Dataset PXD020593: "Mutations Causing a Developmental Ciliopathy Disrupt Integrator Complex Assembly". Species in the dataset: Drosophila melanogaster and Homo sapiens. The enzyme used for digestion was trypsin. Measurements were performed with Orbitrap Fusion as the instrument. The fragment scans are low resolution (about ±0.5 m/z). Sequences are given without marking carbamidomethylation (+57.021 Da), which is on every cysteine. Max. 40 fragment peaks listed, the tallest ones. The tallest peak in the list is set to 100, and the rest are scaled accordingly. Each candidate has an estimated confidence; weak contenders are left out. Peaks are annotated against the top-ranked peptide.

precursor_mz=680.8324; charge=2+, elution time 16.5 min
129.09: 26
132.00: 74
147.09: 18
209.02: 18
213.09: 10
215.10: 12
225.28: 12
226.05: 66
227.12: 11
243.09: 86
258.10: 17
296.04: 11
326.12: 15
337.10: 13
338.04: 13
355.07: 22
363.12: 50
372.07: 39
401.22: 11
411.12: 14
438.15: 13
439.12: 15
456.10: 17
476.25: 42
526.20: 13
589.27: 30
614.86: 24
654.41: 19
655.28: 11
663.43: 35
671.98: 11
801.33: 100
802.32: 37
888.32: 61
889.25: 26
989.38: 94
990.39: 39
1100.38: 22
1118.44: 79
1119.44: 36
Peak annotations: 147.09 (y(1) +K); 363.12 (y(3) +SE); 476.25 (y(4) +L); 589.27 (y(5) +I); 801.33 (y(7) +PD); 401.22 (y(7) 2+); 888.32 (y(8) +S); 989.38 (y(9) +T); 1118.44 (y(10) +E); 243.09 (b(2) +NQ); 372.07 (b(3) +E); 129.09 (y(1)-H2O); 258.10 (y(2)-H2O); 1100.38 (y(10)-H2O); 614.86 (y(11)-H2O 2+); 226.05 (b(2)-NH3); 355.07 (b(3)-NH3); 456.10 (b(4)-NH3); 215.10 (a(2)); 671.98 (precursor-H2O 2+); 802.32 (y(7) 13C); 889.25 (y(8) 13C); 990.39 (y(9) 13C); 1119.44 (y(10) 13C)
Best candidate: NQETSPDILSEK, 99%
Modifications: none | Molecular formula: C56H93N15O24 | Calculated mass: 1359.6518 Da | Error: -1.1 ppm | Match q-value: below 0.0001 | Protein match: Coilin (coil, A1Z7A8) | Neutral mass: 1359.650 Da | Residues whose order the peaks leave open: N1-Q2, P6-D7, S10-E11